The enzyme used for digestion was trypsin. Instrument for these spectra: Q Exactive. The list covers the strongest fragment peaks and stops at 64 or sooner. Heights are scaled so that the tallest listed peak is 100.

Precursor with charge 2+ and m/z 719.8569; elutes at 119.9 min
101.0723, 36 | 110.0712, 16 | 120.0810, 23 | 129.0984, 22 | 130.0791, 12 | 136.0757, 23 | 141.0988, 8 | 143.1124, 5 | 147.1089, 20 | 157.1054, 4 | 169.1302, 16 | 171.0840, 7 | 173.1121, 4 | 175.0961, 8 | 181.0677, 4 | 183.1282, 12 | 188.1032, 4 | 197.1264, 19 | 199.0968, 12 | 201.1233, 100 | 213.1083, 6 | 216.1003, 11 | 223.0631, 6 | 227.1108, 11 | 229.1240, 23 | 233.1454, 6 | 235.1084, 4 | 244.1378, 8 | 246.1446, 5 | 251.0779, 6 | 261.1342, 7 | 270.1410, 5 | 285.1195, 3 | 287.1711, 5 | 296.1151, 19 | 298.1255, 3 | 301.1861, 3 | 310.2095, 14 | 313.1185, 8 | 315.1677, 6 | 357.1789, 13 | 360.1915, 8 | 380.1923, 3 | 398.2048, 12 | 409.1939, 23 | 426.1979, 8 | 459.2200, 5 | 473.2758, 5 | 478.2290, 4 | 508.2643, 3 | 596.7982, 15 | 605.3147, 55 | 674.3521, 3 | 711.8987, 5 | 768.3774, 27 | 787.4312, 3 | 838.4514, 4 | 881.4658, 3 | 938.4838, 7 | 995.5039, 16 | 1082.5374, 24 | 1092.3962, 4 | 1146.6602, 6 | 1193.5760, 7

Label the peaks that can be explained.
y3 +LC[Methylthio]K at 409.19, y4 +V at 508.26, y5 +P at 605.31, y6 +Y at 768.38, y7 +I at 881.47, y8 +G at 938.48, y9 +G at 995.50, y10 +S at 1082.54, b3 +DIQ at 357.18, y11-NH3 at 1193.58, y11-H2O²⁺ at 596.80, b4-H2O at 426.20, a2 at 201.12, int. PV at 197.13, int. SGGI at 315.17, int. YPV at 360.19, int. IYPV at 473.28, imm. Q at 101.07, imm. Y at 136.08

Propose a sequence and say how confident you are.
DIQSGGIYPVLC[Methylthio]K (confidence 99%)

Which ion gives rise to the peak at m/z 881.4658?
m/z 881.4658 is assigned as y7, that is, the last 7 residues (IYPVLCK), charge 1+.

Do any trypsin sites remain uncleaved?
Zero.

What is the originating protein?
L-aspartate oxidase (BEC39_03135, A0A5T1HUI6), residues 215 to 227; number of other genes with the same peptide: 31.